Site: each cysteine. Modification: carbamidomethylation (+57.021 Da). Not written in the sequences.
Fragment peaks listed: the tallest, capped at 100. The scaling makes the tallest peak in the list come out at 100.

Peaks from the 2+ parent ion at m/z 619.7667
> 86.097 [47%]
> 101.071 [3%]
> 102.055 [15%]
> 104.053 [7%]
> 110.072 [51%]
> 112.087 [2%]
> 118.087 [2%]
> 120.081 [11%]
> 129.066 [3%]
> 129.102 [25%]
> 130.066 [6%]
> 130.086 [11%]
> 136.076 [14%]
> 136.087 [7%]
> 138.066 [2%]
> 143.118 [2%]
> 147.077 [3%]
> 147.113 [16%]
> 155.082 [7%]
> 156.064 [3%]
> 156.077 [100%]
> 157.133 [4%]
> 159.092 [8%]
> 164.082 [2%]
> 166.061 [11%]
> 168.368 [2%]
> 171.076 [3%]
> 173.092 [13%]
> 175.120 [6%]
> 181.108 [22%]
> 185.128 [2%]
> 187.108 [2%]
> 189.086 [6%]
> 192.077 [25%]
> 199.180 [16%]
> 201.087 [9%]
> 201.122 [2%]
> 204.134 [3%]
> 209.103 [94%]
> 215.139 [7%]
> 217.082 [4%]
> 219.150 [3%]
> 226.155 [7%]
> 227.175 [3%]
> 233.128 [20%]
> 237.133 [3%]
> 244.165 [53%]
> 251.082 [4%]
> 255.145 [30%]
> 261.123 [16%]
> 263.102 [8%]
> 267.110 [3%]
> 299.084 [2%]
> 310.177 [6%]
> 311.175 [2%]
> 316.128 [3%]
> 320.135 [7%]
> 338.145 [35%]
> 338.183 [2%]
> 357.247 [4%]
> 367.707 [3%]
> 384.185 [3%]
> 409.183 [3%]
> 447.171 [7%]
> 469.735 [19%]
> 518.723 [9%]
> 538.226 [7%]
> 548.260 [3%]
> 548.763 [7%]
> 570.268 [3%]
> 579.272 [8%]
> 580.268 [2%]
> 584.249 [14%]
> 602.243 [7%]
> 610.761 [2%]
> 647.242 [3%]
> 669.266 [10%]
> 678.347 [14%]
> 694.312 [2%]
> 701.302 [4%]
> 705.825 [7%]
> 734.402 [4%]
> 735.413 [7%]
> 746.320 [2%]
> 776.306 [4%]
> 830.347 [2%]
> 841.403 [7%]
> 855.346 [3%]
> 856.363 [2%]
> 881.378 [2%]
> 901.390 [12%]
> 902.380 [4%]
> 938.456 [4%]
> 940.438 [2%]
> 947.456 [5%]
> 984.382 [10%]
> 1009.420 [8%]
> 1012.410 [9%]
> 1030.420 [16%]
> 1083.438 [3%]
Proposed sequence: AHEAEMWEVH, very high
Mods: none | Elemental formula: C54H75N15O17S | Theoretical neutral mass: 1237.5186 Da | Mass error: +0.2 ppm | Source protein: Nucleoporin Nup43 (NUP43, Q8NFH3) | Protein positions: 259-268 | Order not shown by the fragments: none
Identified fragments: [(102.055, "imm. E"), (104.053, "imm. M"), (110.072, "imm. H"), (138.066, "y1-H2O"), (156.077, "y1"), (159.092, "imm. W"), (173.092, "int. EA-CO"), (181.108, "a2"), (201.087, "int. EA"), (209.103, "b2"), (237.133, "y2-H2O"), (255.145, "y2"), (267.110, "int. HE"), (316.128, "int. WE"), (320.135, "b3-H2O"), (338.145, "b3"), (384.185, "y3"), (409.183, "b4"), (447.171, "int. EMW"), (538.226, "b5"), (570.268, "y4"), (584.249, "y9++"), (610.761, "precursor-H2O++"), (669.266, "b6"), (701.302, "y5"), (830.347, "y6"), (855.346, "b7"), (901.390, "y7"), (984.382, "b8"), (1012.410, "y8-H2O"), (1030.420, "y8")]

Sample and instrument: The sample was prepared from Homo sapiens. The sample: material: peripheral blood mononuclear cell nuclear extract; treatment: none (nuclear proteome); extract: nuclear extract, FASP digest; method: label-free, SAX fractionation; fraction: SAX pH 4. Fragmentation was done with HCD.